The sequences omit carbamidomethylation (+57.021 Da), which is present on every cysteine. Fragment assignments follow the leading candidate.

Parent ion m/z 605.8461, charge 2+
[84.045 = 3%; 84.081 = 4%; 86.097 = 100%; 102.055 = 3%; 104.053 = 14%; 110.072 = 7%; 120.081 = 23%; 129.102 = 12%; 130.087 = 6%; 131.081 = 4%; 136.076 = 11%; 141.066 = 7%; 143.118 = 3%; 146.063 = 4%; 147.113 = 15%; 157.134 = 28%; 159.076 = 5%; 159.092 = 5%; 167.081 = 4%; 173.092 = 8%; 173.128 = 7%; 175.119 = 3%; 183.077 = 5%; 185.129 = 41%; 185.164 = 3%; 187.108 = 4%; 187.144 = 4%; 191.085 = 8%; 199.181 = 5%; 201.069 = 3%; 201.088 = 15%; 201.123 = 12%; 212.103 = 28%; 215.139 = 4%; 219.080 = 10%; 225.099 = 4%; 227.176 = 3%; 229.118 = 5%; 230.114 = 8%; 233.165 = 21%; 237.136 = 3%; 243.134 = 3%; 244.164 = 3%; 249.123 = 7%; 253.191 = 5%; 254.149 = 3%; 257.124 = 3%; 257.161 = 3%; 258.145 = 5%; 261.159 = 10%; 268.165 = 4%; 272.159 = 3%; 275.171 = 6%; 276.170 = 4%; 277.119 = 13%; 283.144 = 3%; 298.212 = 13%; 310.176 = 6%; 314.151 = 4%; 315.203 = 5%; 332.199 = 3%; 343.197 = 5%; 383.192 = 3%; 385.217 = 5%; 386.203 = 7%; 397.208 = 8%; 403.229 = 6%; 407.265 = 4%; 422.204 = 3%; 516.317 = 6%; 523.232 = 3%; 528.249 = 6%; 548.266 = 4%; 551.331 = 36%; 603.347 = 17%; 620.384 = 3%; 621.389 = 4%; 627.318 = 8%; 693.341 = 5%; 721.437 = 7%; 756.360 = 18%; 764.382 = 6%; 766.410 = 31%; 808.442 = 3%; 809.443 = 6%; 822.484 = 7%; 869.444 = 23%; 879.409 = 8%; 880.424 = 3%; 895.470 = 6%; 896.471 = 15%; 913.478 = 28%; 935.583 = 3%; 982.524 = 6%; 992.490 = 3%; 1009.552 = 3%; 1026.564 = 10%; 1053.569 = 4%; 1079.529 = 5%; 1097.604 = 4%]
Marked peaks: imm L/I = 86.097; b2 = 185.129; y6 = 766.410; y7 = 913.478; a2 = 157.134; imm F = 120.081; internal IF-CO = 233.165; y5 = 603.347; y1 = 147.113; b3 = 298.212; y1-H2O = 129.102; internal SL = 201.123; imm Y = 136.076; internal IF = 261.159; y8 = 1026.564; internal SL-CO = 173.128; y3-NH3 = 386.203; y2 = 275.171; y4 = 516.317; y3 = 403.229; y1-NH3 = 130.087; y7-H2O = 895.470; y2-NH3 = 258.145; y3-H2O = 385.217; imm K-NH3 = 84.081; y9 = 1097.604; internal QQ = 257.124; imm Q-NH3 = 84.045; internal AIF = 332.199; y2-H2O = 257.161
Likeliest peptide: LAIFYSLQQK [confident]
PTMs: none | Precursor mass error: +1.6 ppm | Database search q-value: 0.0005 | Protein: NADP-dependent oxidoreductase domain-containing protein (PSYICH_LOCUS2360, A0A9P0CJN7) | Location: 271-280 | Residues whose order the peaks leave open: none
Probable second peptide in the scan: GTALLEVMSYK/2 at m/z 606.32, with b2 = 159.076; b3 = 230.114; y2 = 310.176; b4 = 343.197; y3 = 397.208; y4 = 528.249; y5 = 627.318; y6 = 756.360; y7 = 869.444; y8 = 982.524; y9 = 1053.569

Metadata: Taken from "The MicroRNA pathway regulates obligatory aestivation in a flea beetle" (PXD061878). Sample organism: Psylliodes chrysocephalus. Conditions of this sample: material: whole body, adult females (pool of 4). Proteolysis was carried out with trypsin. These are HCD spectra acquired on Q Exactive.